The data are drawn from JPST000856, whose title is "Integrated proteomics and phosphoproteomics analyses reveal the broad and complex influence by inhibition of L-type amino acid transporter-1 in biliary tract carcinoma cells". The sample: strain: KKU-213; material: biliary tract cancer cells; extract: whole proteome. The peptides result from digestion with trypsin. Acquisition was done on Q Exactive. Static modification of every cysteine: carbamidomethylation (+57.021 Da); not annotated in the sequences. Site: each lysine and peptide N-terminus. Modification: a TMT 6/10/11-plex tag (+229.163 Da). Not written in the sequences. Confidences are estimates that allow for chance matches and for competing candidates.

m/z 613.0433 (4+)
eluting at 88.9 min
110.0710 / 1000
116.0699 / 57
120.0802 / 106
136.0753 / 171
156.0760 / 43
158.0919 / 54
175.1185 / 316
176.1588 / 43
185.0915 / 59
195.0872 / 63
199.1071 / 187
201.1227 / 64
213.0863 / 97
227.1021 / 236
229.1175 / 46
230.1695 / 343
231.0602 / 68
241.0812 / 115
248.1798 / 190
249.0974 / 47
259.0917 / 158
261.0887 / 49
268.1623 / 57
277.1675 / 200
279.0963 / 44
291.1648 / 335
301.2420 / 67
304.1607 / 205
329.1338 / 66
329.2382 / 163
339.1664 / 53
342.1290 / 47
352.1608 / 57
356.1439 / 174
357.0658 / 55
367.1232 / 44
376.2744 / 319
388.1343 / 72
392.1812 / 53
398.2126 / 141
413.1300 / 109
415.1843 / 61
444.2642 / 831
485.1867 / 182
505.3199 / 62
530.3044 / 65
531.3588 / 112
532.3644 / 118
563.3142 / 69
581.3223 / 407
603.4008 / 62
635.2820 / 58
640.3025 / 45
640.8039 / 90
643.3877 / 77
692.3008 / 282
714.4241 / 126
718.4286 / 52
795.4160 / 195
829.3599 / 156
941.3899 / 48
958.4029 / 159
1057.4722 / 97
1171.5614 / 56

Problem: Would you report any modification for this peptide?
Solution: Yes, record deamidation on N2.

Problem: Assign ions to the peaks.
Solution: 175.12 y1, 304.16 y2, 635.28 y5, 692.30 y6, 829.36 y7, 415.18 y7^2, 958.40 y8, 1057.47 y9, 329.24 b1, 444.26 b2, 581.32 b3, 291.16 b3^2, 795.42 b5, 398.21 b5^2, 640.30 b9^2, 158.09 y1-NH3, 563.31 b3-H2O, 301.24 a1, 185.09 internal DP-CO, 195.09 internal HG, 199.11 internal PE-CO, 201.12 internal VE-CO, 213.09 internal DP, 227.10 internal PE, 229.12 internal VE, 241.08 internal EE-H2O, 259.09 internal EE, 261.09 internal ME, 342.13 internal DPE, 352.16 internal N[Deamidated]HV, 356.14 internal PEE, 388.13 internal EEE, 485.19 internal PEEE, 110.07 Imm-H, 230.17 tag ion

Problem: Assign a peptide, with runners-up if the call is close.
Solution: VN[Deamidated]HVDPEEEIVEHGAMEER
Posterior probability: 0.99

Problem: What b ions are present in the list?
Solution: b1, b2, b3, b5 and b9.

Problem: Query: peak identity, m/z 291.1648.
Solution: m/z 291.1648 is assigned as b3^2, that is, the first 3 residues (VNH), charge 2+.

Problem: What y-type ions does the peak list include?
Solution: y1, y2, y5, y6, y7, y8 and y9.